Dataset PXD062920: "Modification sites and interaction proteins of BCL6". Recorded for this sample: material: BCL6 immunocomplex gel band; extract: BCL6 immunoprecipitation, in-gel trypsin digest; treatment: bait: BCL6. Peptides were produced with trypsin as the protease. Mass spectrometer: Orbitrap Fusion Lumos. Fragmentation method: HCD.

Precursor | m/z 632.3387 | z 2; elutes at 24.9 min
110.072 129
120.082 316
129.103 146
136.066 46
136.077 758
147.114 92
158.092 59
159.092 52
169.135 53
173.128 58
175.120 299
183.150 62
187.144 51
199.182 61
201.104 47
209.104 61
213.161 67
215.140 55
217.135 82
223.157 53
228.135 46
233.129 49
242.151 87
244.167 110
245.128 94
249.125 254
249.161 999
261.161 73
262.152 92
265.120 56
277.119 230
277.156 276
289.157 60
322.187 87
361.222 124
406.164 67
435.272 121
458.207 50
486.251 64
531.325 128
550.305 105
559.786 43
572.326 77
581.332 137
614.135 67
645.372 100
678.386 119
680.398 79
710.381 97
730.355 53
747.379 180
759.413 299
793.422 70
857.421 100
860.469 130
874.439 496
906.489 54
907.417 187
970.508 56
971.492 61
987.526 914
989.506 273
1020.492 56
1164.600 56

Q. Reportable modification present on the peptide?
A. None to report.

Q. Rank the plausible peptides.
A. YILDNNGIVSR (0.99)

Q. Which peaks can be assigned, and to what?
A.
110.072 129 none
120.082 316 none
129.103 146 none
136.066 46 none
136.077 758 immonium Y
147.114 92 none
158.092 59 y1-17
159.092 52 none
169.135 53 none
173.128 58 none
175.120 299 y1
183.150 62 none
187.144 51 none
199.182 61 none
201.104 47 none
209.104 61 none
213.161 67 IV internal
215.140 55 none
217.135 82 none
223.157 53 none
228.135 46 none
233.129 49 none
242.151 87 none
244.167 110 none
245.128 94 y2-17
249.125 254 none
249.161 999 a2
261.161 73 none
262.152 92 y2
265.120 56 none
277.119 230 none
277.156 276 b2
289.157 60 none
322.187 87 none
361.222 124 y3
406.164 67 none
435.272 121 none
458.207 50 none
486.251 64 none
531.325 128 y5
550.305 105 none
559.786 43 none
572.326 77 none
581.332 137 none
614.135 67 none
645.372 100 y6
678.386 119 none
680.398 79 none
710.381 97 none
730.355 53 none
747.379 180 none
759.413 299 y7
793.422 70 none
857.421 100 y8-17
860.469 130 none
874.439 496 y8
906.489 54 none
907.417 187 none
970.508 56 y9-17
971.492 61 none
987.526 914 y9
989.506 273 none
1020.492 56 none
1164.600 56 none